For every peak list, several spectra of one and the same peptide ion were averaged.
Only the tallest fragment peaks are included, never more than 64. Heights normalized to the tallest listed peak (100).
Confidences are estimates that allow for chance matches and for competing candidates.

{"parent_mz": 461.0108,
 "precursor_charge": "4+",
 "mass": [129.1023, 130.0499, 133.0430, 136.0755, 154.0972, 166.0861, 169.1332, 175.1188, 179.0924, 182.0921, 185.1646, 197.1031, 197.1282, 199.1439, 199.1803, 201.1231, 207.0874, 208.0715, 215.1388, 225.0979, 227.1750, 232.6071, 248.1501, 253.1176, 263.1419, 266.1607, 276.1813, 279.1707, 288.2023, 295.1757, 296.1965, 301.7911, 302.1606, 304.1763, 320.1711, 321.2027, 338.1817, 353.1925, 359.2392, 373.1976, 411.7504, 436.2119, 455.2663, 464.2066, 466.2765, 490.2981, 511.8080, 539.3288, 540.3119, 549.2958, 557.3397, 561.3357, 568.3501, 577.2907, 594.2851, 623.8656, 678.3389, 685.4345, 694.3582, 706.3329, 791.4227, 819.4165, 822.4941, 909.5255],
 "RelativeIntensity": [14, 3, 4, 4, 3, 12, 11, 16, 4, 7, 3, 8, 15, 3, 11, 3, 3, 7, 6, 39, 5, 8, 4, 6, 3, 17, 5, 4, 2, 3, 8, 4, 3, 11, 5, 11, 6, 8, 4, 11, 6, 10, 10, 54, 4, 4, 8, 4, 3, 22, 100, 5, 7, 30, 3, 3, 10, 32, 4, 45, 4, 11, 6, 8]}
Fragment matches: 133.0430 (immonium C(cam)), 175.1188 (y1), 197.1031 (internal SH-CO), 199.1803 (internal LL-CO), 201.1231 (internal LS), 207.0874 (internal SH-H2O), 225.0979 (internal SH), 227.1750 (internal LL), 232.6071 (b3(2+)), 266.1607 (internal HK), 276.1813 (a2), 279.1707 (y5(2+)), 288.2023 (y2), 304.1763 (b2), 320.1711 (internal LSH-H2O), 338.1817 (internal LSH), 353.1925 (internal SHK), 359.2392 (y3), 411.7504 (y7(2+)), 436.2119 (a3), 455.2663 (y8(2+)), 464.2066 (b3), 466.2765 (internal LSHK), 511.8080 (y9(2+)), 539.3288 (y5-H2O), 540.3119 (y5-NH3), 549.2958 (a4), 557.3397 (y5), 568.3501 (y10(2+)), 577.2907 (b4), 623.8656 (y11-H2O(2+)), 678.3389 (a5), 685.4345 (y6), 706.3329 (b5), 791.4227 (a6), 819.4165 (b6), 822.4941 (y7), 909.5255 (y8)
Candidate peptides:
1. RFC(+57.02)LELLSHKPTAIR (confidence 99%)
Mods: carbamidomethylation on C3
Formula: C82H137N25O21S
Monoisotopic mass: 1840.0142 Da
Intensity explained: 77%

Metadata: The biological source of the sample is Escherichia coli. Peptide fragmentation: HCD.